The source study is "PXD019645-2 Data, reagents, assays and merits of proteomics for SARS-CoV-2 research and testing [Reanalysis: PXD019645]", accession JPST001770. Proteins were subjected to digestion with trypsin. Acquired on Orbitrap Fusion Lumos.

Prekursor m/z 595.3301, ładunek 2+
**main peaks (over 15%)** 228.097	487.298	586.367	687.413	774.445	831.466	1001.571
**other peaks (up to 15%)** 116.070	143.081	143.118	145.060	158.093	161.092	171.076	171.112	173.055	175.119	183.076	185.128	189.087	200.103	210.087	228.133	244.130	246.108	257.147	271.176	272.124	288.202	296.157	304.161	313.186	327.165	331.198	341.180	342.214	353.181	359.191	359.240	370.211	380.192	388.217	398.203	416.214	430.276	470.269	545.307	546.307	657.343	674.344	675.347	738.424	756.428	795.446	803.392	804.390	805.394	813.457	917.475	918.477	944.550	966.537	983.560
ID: STGLGSTVGAALR (99%)
Mods: none | Bonds covered: 11 of 12 | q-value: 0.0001 | Precursor neutral mass: 1188.646 Da
Peak labels: [(143.08, "AA internal"), (143.12, "GL-28 internal"), (145.06, "GS internal"), (158.09, "y1-17"), (161.09, "a2"), (171.08, "b2-18"), (171.11, "GL internal"), (175.12, "y1"), (185.13, "AL internal"), (189.09, "b2"), (200.10, "GAA internal"), (228.10, "b3-18"), (228.13, "GLG internal"), (246.11, "b3"), (271.18, "y2-17"), (288.20, "y2"), (313.19, "GAAL internal"), (331.20, "a4"), (341.18, "b4-18"), (342.21, "y3-17"), (359.19, "b4"), (359.24, "y3"), (388.22, "a5"), (398.20, "b5-18"), (416.21, "b5"), (430.28, "y4"), (470.27, "y5-17"), (487.30, "y5"), (586.37, "y6"), (687.41, "y7"), (756.43, "y8-18"), (774.45, "y8"), (813.46, "y9-18"), (831.47, "y9"), (944.55, "y10"), (983.56, "y11-18"), (1001.57, "y11")]